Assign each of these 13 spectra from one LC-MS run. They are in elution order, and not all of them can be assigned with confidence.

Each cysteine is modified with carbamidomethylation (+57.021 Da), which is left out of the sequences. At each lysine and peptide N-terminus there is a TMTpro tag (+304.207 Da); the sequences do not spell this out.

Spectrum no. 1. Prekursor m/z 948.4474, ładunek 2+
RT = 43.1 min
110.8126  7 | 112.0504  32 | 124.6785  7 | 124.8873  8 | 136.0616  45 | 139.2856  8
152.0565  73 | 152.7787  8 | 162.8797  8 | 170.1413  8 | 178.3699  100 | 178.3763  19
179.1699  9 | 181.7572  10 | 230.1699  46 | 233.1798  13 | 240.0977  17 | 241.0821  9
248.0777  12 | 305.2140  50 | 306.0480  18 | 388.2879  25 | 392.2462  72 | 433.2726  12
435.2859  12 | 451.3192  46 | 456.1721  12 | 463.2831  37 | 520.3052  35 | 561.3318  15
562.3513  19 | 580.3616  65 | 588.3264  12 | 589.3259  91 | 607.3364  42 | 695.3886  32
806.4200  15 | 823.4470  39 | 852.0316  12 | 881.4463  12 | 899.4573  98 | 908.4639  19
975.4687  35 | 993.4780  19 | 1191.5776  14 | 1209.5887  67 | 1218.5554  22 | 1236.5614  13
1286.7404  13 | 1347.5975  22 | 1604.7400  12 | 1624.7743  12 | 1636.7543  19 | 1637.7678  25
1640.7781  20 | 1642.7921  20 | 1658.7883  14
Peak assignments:
899.4573 → parent-H3PO4++
589.3259 → b4-H3PO4
392.2462 → b1
1209.5887 → y8
580.3616 → y2
305.2140 → tag ion
451.3192 → y1
823.4470 → y4
463.2831 → b2
520.3052 → b3
975.4687 → b8-H3PO4
695.3886 → y3
1218.5554 → b10-H3PO4
1347.5975 → b11-H3PO4
562.3513 → y2-H2O
806.4200 → y4-NH3
1191.5776 → y8-H2O
435.2859 → a2
Peptide call: SAGS[+79.9663]PSSDQDEK
Confidence: 40%
Also possible: SAGSPS[+79.9663]SDQDEK (prob. 35%); SAGSPSS[+79.9663]DQDEK (prob. 20%)
Localization is not certain.
Species: Mus musculus | Measured neutral mass: 1894.880 Da

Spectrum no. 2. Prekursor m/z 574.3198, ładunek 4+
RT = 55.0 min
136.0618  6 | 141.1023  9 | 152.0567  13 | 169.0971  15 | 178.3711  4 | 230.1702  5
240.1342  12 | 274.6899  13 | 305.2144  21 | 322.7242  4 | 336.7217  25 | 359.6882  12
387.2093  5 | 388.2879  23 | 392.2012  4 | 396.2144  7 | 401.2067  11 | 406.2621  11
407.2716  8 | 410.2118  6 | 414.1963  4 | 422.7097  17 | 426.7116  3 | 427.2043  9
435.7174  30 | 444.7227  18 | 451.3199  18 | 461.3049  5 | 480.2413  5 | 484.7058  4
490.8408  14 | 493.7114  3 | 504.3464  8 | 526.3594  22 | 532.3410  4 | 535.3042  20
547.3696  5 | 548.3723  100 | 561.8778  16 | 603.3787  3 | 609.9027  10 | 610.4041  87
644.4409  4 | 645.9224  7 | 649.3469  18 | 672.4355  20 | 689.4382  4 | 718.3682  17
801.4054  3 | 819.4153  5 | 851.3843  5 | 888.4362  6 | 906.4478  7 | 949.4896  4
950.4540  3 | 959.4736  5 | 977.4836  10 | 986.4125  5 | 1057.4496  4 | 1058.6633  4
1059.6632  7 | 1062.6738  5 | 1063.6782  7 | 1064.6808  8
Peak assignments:
548.3723 → y2
610.4041 → y6++
526.3594 → y4++
305.2144 → tag ion
535.3042 → b2
672.4355 → internal PAAK
649.3469 → b3
451.3199 → y1
718.3682 → b4-H3PO4
561.8778 → y5++
169.0971 → internal AP
490.8408 → y3++
274.6899 → y2++
240.1342 → internal APA
406.2621 → b1
977.4836 → b7-H3PO4
141.1023 → internal AP-CO
407.2716 → y6+++
504.3464 → internal AK
645.9224 → y7++
906.4478 → b6-H3PO4
986.4125 → b6-H2O
819.4153 → b5-H3PO4
689.4382 → y8++
1057.4496 → b7-H2O
Peptide call: TENS[+79.9663]TSAPAAKPK
Confidence: 98%
Share of listed intensity explained: 61% | Measured neutral mass: 2293.250 Da

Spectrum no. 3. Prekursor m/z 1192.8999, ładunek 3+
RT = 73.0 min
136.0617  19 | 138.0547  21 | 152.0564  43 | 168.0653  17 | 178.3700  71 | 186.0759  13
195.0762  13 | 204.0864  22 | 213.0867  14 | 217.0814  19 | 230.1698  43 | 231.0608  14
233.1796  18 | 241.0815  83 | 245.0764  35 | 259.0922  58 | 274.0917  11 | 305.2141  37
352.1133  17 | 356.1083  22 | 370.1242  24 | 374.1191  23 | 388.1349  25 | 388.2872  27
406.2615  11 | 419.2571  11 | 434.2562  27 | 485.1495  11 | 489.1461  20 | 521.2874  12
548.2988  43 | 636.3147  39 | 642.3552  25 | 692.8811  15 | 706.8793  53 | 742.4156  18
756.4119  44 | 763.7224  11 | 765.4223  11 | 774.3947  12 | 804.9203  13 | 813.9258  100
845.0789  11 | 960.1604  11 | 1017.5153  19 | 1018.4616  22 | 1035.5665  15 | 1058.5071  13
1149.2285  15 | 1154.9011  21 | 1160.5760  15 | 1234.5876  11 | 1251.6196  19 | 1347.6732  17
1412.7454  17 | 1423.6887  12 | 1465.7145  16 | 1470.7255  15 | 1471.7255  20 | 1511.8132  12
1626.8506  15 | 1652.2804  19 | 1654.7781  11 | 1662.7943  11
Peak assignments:
706.8793 → b7++
756.4119 → b8++
636.3147 → b3
305.2141 → tag ion
434.2562 → b1
642.3552 → b6++
1251.6196 → y9-H3PO4
1412.7454 → b7
804.9203 → b9-NH3++
521.2874 → b2
1511.8132 → b8
406.2615 → a1
Peptide call: ESDTKNEVNGTSEDIKSEGDTQS[+79.9663]N
Confidence: 50%
Also possible: ESDTKNEVNGTSEDIKSEGDT[+79.9663]QSN (prob. 20%); ESDTKNEVNGTSEDIKS[+79.9663]EGDTQSN (prob. 15%); none of these (prob. 15%)
Localization is not certain.
Measured neutral mass: 3575.678 Da

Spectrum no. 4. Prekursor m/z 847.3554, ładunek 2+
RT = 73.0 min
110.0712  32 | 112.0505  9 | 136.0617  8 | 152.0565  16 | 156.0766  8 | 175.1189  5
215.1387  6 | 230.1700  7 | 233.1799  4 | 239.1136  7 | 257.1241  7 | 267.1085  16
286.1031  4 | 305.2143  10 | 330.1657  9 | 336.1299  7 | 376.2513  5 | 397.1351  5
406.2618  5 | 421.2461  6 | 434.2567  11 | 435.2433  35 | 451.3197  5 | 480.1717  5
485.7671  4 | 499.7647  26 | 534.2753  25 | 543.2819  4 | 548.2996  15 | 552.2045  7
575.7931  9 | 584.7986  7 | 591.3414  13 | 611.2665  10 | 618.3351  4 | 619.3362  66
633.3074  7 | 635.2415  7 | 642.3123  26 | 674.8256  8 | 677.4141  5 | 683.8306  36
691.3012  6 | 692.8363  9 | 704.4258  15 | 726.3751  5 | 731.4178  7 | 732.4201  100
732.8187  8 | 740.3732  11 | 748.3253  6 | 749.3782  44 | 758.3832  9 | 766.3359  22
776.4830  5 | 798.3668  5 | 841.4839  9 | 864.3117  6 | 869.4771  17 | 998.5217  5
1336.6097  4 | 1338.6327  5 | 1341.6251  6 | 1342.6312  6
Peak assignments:
732.4201 → b4
619.3362 → b3
435.2433 → b5++
110.0712 → Imm-H
642.3123 → b9-H3PO4++
499.7647 → b6++
534.2753 → b7-H3PO4++
869.4771 → b5
267.1085 → internal HE
548.2996 → b2
704.4258 → a4
591.3414 → a3
434.2567 → b1
305.2143 → tag ion
330.1657 → y3-H3PO4
841.4839 → a5
732.8187 → b10-H3PO4++
584.7986 → b8-H3PO4++
239.1136 → internal HE-CO
691.3012 → b9++
864.3117 → y7-H3PO4
215.1387 → y2-H3PO4
798.3668 → parent-H3PO4++
998.5217 → b6
406.2618 → a1
Peptide call: ENAIHES[+79.9663]TDT[+79.9663]L
Confidence: 85%
Also possible: ENAIHEST[+79.9663]DT[+79.9663]L (prob. 15%)
Localization is not certain.
Share of listed intensity explained: 58% | Species: Mus musculus | Measured neutral mass: 1692.696 Da

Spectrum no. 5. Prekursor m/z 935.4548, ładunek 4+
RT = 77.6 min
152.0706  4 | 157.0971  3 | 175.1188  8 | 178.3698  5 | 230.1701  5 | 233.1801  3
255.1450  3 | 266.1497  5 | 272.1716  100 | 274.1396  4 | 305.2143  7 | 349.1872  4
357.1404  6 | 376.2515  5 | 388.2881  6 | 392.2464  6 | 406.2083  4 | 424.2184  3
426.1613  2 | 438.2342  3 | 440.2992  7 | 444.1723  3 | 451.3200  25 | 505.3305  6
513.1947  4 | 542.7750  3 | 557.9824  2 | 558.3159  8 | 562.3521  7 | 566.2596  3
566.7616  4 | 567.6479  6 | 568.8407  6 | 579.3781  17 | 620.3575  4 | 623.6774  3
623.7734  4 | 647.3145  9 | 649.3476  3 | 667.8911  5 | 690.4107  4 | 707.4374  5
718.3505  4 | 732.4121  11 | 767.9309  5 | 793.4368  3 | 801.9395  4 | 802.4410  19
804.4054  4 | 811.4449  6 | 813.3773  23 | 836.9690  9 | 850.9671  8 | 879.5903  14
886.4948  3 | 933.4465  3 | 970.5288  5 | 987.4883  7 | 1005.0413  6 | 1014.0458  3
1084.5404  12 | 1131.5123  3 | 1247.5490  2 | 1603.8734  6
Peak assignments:
272.1716 → y2
802.4410 → b10-H3PO4++
879.5903 → b3
1084.5404 → y10
732.4121 → b8++
647.3145 → y5
175.1188 → y1
850.9671 → b11-H3PO4++
305.2143 → tag ion
987.4883 → y9
440.2992 → b3++
1603.8734 → b10-H3PO4
568.8407 → b5++
357.1404 → internal PSGD
376.2515 → b1
667.8911 → b7++
970.5288 → b14-H3PO4++
767.9309 → b9++
266.1497 → internal PPA
718.3505 → y6
444.1723 → internal PSGDS
1014.0458 → b15-H3PO4++
255.1450 → y2-NH3
438.2342 → internal PPATA
542.7750 → y10++
424.2184 → internal PPAAS
Peptide call: AAKPCPTEAS[+79.9663]PPAASPSGDSSPPATAPYDPR
Confidence: 98%
Share of listed intensity explained: 55% | Species: Mus musculus | Measured neutral mass: 3737.790 Da

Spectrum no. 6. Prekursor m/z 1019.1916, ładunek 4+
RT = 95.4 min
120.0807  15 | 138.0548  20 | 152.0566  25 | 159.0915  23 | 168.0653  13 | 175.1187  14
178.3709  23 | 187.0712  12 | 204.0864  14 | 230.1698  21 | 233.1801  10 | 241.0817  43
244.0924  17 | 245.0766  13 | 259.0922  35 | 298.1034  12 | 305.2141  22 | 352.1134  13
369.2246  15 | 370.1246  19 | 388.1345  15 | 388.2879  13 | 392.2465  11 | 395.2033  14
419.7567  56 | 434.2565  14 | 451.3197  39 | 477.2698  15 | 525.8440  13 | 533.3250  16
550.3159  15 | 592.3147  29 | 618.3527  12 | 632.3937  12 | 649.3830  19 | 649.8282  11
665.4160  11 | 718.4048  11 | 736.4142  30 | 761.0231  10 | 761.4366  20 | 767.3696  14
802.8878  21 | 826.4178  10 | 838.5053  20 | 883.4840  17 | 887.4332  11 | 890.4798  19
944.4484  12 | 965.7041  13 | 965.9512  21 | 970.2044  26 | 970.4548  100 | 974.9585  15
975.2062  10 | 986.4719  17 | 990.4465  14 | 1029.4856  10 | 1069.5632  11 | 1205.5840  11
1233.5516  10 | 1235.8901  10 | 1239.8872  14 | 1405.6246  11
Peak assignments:
419.7567 → y5++
736.4142 → b5
592.3147 → y8++
159.0915 → Imm-W
305.2141 → tag ion
838.5053 → y5
649.3830 → b4
883.4840 → b6
120.0807 → Imm-F
550.3159 → b3
477.2698 → y6++
175.1187 → y1
649.8282 → y9++
392.2465 → b1
718.4048 → b5-H2O
1069.5632 → b7
826.4178 → y12-H3PO4++
Peptide call: STGVSFWTQDS[+79.9663]DENEQERQS[+79.9663]DTEDGSSKR
Confidence: 55%
Also possible: STGVSFWT[+79.9663]QDSDENEQERQS[+79.9663]DTEDGSSKR (prob. 30%); none of these (prob. 15%)
Localization is not certain.
Species: Mus musculus | Measured neutral mass: 4072.737 Da

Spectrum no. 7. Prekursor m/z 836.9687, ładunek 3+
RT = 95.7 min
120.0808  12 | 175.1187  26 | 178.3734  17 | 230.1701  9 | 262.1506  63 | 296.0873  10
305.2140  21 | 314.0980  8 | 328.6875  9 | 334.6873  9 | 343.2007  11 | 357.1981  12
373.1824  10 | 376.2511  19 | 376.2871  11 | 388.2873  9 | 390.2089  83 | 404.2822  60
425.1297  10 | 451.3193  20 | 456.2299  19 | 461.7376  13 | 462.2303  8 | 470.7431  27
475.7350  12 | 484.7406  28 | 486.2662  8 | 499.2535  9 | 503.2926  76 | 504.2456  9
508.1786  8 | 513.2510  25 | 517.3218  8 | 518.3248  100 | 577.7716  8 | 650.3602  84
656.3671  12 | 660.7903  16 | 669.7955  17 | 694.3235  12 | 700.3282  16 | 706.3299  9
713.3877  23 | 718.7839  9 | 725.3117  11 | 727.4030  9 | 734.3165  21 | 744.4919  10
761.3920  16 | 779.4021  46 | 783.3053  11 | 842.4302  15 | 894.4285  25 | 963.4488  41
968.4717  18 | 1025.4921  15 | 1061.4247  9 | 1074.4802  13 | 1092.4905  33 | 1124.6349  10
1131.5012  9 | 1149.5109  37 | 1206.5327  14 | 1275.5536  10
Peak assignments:
262.1506 → y2
175.1187 → y1
305.2140 → tag ion
376.2511 → b1
Peptide call: AMQDS[+79.9663]PEEEECGEM[+15.9949]GS[+79.9663]SR
Confidence: 35%
Also possible: AM[+15.9949]QDS[+79.9663]PEEEECGEMGS[+79.9663]SR (prob. 20%); none of these (prob. 45%)
Localization is not certain.
Measured neutral mass: 2507.884 Da

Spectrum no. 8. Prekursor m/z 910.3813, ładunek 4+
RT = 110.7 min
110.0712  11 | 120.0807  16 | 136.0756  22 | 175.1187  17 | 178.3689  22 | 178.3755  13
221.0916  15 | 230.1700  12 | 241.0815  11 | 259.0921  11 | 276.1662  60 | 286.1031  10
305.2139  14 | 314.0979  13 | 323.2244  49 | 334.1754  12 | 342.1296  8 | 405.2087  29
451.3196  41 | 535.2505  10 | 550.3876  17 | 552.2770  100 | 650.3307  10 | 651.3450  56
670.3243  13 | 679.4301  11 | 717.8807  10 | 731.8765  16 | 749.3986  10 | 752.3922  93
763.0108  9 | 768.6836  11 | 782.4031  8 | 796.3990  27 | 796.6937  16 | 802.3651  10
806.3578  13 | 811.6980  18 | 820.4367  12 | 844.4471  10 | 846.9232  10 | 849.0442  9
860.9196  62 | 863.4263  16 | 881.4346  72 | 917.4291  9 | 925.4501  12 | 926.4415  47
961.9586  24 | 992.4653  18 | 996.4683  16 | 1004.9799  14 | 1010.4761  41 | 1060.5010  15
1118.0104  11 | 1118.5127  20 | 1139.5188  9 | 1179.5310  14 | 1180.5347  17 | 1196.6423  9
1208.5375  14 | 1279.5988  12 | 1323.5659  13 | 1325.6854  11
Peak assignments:
552.2770 → y4
752.3922 → y6
881.4346 → y7
860.9196 → b12++
276.1662 → y2
651.3450 → y5
926.4415 → b13++
1010.4761 → y8
405.2087 → y3
796.3990 → b11++
961.9586 → b14++
136.0756 → Imm-Y
1118.5127 → b17-H3PO4++ isotope
992.4653 → y8-H2O
175.1187 → y1
731.8765 → b10++
120.0807 → Imm-F
996.4683 → b15-H3PO4++
863.4263 → y7-H2O
1060.5010 → b16-H3PO4++
305.2139 → tag ion
1208.5375 → y10-H3PO4
1323.5659 → y11-H3PO4
259.0921 → internal EE
110.0712 → Imm-H
1118.0104 → b17-H3PO4++
1325.6854 → b9
241.0815 → internal EE-H2O
535.2505 → y4-NH3
917.4291 → b13-H2O++
1196.6423 → b8
1139.5188 → y9
Peptide call: YGLLTNTEEHEEMAS[+79.9663]QDS[+79.9663]EEETVFETR
Confidence: 99%
Share of listed intensity explained: 66% | Species: Mus musculus | Measured neutral mass: 3637.496 Da

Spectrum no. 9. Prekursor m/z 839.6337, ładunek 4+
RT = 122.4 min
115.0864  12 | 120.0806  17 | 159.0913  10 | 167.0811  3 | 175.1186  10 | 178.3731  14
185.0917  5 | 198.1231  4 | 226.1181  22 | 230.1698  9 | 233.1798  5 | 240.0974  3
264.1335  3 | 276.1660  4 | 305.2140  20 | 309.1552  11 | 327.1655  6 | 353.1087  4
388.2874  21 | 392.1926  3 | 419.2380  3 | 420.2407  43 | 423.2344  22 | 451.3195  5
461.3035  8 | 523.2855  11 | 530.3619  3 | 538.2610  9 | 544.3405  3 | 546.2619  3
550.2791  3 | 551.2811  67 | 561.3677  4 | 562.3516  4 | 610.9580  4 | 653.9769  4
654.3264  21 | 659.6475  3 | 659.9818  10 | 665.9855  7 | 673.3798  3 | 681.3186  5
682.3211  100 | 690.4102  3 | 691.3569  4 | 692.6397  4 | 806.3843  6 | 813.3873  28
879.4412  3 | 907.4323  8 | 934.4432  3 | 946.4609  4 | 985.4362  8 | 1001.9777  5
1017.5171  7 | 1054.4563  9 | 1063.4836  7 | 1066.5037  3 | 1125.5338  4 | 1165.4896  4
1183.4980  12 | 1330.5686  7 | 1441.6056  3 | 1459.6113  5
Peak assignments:
682.3211 → b3
551.2811 → b2
420.2407 → b1
813.3873 → y6
226.1181 → internal PQ
423.2344 → y3
654.3264 → a3
305.2140 → tag ion
120.0806 → Imm-F
1183.4980 → y10-H3PO4
523.2855 → a2
309.1552 → internal PQT-H2O
175.1186 → y1
1054.4563 → y9-H3PO4
538.2610 → y4
907.4323 → b5
985.4362 → y8
1330.5686 → y11-H3PO4
327.1655 → internal PQT
1459.6113 → y12-H3PO4
198.1231 → internal PQ-CO
946.4609 → y13-H3PO4++
1125.5338 → y16-H3PO4++
561.3677 → internal QK
276.1660 → y2
562.3516 → internal KE
879.4412 → a5
690.4102 → internal EQK
544.3405 → internal KE-H2O
Peptide call: DMMPQTTEQKEFES[+79.9663]GDFQDFTR
Confidence: 99%
Share of listed intensity explained: 70% | Species: Mus musculus | Measured neutral mass: 3354.506 Da

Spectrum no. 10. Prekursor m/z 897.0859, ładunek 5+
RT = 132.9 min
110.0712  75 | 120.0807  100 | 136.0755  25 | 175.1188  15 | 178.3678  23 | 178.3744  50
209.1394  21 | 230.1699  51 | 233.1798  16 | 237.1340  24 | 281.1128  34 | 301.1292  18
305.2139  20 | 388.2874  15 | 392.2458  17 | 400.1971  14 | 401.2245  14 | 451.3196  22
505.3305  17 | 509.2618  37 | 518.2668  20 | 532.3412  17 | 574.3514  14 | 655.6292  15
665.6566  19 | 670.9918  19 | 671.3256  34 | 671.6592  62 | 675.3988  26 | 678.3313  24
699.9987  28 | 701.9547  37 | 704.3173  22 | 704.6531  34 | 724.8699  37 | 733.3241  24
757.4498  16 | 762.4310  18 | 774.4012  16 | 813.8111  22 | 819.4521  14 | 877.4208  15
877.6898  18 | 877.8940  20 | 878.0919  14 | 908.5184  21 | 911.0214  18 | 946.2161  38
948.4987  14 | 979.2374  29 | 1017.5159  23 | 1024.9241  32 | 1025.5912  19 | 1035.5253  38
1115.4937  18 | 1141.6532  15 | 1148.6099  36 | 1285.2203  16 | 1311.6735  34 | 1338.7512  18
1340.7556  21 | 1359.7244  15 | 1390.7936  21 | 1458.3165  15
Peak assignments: -
Peptide call: unknown
Measured neutral mass: 4480.393 Da

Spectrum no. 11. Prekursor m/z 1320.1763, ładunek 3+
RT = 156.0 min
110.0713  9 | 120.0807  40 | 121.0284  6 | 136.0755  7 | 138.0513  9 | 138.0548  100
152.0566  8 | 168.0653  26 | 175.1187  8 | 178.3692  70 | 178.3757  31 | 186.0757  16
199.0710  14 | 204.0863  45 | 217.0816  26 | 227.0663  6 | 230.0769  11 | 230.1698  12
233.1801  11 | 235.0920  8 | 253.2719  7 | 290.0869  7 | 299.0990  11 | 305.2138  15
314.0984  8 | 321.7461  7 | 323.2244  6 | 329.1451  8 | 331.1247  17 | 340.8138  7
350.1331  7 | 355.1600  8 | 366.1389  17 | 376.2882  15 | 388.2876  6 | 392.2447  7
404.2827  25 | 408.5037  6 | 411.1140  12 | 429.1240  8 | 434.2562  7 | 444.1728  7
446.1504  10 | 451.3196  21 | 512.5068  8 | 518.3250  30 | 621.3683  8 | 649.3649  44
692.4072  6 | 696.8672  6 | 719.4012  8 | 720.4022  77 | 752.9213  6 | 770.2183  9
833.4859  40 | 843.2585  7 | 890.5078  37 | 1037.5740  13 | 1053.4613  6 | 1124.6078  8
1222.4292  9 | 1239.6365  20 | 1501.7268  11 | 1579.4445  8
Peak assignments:
720.4022 → b4
649.3649 → b3
120.0807 → Imm-F
833.4859 → b5
890.5078 → b6
518.3250 → b2
217.0816 → y2-H2O
404.2827 → b1
1239.6365 → b9
331.1247 → y3-H2O
376.2882 → a1
305.2138 → tag ion
1037.5740 → b7
230.0769 → internal ND
1501.7268 → b11
446.1504 → y4-H2O
110.0713 → Imm-H
1222.4292 → y11
621.3683 → a3
329.1451 → internal NDV
1124.6078 → b8
235.0920 → y2
444.1728 → internal NDVD
350.1331 → internal FSD
692.4072 → a4
Peptide call: VNMALGFSDFDLS[+79.9663]EGDDDDHDGDDAENDVDNSE
Confidence: 50%
Also possible: VNMALGFSDFDLSEGDDDDHDGDDAENDVDNS[+79.9663]E (prob. 40%)
Localization is not certain.
Species: Mus musculus | Measured neutral mass: 3957.507 Da

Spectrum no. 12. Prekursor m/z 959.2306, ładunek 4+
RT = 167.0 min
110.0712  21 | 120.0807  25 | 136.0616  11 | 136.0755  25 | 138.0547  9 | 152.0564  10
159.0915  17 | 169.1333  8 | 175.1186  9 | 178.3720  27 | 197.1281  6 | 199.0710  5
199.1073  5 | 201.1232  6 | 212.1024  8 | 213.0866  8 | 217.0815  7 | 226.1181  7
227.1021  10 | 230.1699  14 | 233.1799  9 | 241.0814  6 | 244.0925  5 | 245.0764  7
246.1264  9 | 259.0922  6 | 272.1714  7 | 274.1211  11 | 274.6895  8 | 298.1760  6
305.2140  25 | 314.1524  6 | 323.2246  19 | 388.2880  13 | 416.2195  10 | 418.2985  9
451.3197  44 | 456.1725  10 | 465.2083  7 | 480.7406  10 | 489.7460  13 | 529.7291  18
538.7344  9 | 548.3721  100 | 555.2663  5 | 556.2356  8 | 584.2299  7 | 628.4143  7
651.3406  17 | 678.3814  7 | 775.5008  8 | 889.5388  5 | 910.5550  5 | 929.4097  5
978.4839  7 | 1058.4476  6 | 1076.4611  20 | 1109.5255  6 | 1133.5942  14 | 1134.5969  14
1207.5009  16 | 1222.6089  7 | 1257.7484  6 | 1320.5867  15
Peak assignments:
548.3721 → y2
451.3197 → y1
136.0755 → Imm-Y
305.2140 → tag ion
1076.4611 → b6
651.3406 → b3-H3PO4
1207.5009 → b7
1320.5867 → b8
456.1725 → internal PEGGD
775.5008 → y5
274.6895 → y2++
226.1181 → internal GAP
978.4839 → b6-H3PO4
1222.6089 → b8-H3PO4
1109.5255 → b7-H3PO4
1257.7484 → y10
298.1760 → internal PVT
1058.4476 → b6-H2O
244.0925 → internal EGG
889.5388 → y6
929.4097 → b5-H2O
Peptide call: NYS[+79.9663]PTEMICISSLLPEGGDGAPVTANGGLPK
Confidence: 90%
Share of listed intensity explained: 44% | Species: Mus musculus | Measured neutral mass: 3832.893 Da

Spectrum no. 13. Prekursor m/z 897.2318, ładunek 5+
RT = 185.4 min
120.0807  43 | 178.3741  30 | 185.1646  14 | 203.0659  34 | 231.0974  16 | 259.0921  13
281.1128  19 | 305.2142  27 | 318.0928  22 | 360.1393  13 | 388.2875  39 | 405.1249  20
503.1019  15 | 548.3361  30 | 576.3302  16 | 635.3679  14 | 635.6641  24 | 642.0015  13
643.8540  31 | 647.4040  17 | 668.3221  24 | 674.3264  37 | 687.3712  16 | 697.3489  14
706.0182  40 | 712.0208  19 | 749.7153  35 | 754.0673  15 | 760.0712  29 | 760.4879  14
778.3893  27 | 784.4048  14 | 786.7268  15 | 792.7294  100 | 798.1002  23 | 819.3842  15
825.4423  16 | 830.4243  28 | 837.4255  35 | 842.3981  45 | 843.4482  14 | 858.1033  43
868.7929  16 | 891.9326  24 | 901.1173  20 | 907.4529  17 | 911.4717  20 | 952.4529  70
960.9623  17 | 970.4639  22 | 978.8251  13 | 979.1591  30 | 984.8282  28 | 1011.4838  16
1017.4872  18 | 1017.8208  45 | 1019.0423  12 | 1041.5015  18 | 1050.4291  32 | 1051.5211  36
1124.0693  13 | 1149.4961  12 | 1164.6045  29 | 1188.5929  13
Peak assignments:
792.7294 → b19+++
952.4529 → y6-H3PO4
842.3981 → b13++
1017.8208 → b25+++ isotope
674.3264 → b16+++
1051.5211 → y7-H3PO4
837.4255 → y5-H3PO4
749.7153 → b18+++
203.0659 → y2-H3PO4
1050.4291 → y6
643.8540 → b10-H3PO4++
548.3361 → internal DK
1164.6045 → y8-H3PO4
830.4243 → b20+++
305.2142 → tag ion
778.3893 → b5
891.9326 → b14++
318.0928 → y3-H3PO4
405.1249 → y4-H3PO4
911.4717 → b15-H3PO4++
712.0208 → b17+++
1017.4872 → b25+++
647.4040 → internal VDK
687.3712 → b11-H3PO4++
231.0974 → internal TE
503.1019 → y4
760.4879 → internal LVDK
635.3679 → internal DKS
360.1393 → internal TEE
1124.0693 → b18++
1188.5929 → b19++
259.0921 → internal EE
1149.4961 → y7
Peptide call: GEATDLLRGS[+79.9663]SPDVHTLLEITEESDAVLVDKSDS[+79.9663]D
Confidence: 50%
Also possible: GEATDLLRGSS[+79.9663]PDVHTLLEITEESDAVLVDKSDS[+79.9663]D (prob. 40%); GEAT[+79.9663]DLLRGSSPDVHTLLEITEESDAVLVDKSDS[+79.9663]D (prob. 5%)
Localization is not certain.
Species: Mus musculus | Measured neutral mass: 4481.123 Da

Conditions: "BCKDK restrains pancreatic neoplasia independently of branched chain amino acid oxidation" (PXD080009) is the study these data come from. Origin (species): Mus musculus. Mouse pancreas tissue from a KRAS G12D PanIN model was analysed to study the role of BCKDK and BCKDH complex loss in pancreatic neoplasia. Phosphopeptides were enriched and quantified with TMT 16-plex labelling. Conditions of this sample: material: pancreas tissue; extract: phosphopeptide enrichment (Fe-NTA). Digestion protease: trypsin. How were the spectra acquired? On Orbitrap Fusion Lumos, using HCD.